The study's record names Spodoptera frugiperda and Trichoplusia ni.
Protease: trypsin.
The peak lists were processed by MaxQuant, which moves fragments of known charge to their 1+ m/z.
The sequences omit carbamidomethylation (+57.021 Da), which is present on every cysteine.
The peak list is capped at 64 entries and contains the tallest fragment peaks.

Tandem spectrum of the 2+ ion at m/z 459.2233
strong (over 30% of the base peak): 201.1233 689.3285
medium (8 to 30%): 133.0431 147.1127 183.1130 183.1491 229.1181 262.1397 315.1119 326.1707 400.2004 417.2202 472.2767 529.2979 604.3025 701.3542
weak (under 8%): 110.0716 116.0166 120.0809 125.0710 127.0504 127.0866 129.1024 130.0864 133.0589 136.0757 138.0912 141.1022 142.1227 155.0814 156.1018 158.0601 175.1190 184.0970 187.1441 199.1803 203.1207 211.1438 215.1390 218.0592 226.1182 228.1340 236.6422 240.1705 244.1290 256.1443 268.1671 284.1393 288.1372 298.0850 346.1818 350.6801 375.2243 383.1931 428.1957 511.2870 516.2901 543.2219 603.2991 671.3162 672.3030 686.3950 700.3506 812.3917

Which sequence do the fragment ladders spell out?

The precursor at m/z 459.2233 with charge 2+ has a neutral mass of 916.432 Da.

Stepping through the y ions from the C-terminus, beginning from water plus a proton (19.018):
y1 147.1127: +128.0949 = K
y2 262.1397: +115.0270 = D
y3 375.2243: +113.0846 = L/I
y4 472.2767: +97.0524 = P
y5 529.2979: +57.0212 = G
y6 689.3285: +160.0306 = C(+57.02)
Spacing between the final y ion and MH+: 228.11 = a gap that fits D + L/I, or E + V, or M + P (order open)

For the b series, read from the N-terminus and start from a proton (1.007):
b2 229.1181: +228.1108 = a gap that fits D + L/I, or E + V, or M + P (order open)
b 543.2219: +314.1038 = a stretch of undetermined residues
Final b -> MH+ less water: 356.21 = a stretch of undetermined residues

So far the sequence reads <228.1108>CGPLDK, with masses in place of the unread parts. L = Leu or Ile.

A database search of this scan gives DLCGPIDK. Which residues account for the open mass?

DL accounts for the 228.1108 gap (calc. 228.111).
Whole peptide: calculated 916.432 Da, measured 916.432.

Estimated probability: 0.99
Identified fragments:
201.1233  a(2)
689.3285  y(6)
133.0431  imm C(cam)
262.1397  y(2)
529.2979  y(5)
183.1491  PI-CO internal
472.2767  y(4)
315.1119  CGP internal
147.1127  y(1)
326.1707  PID internal
229.1181  b(2)
383.1931  GPID internal
155.0814  GP internal
129.1024  y(1)-H2O
218.0592  CG internal
672.3030  y(6)-NH3
256.1443  y(5)-H2O²⁺
543.2219  b(5)
130.0864  y(1)-NH3
127.0866  GP-CO internal
428.1957  LCGP internal
268.1671  GPI internal
244.1290  y(2)-H2O
671.3162  y(6)-H2O
375.2243  y(3)
211.1438  PI internal
511.2870  y(5)-H2O
236.6422  y(4)²⁺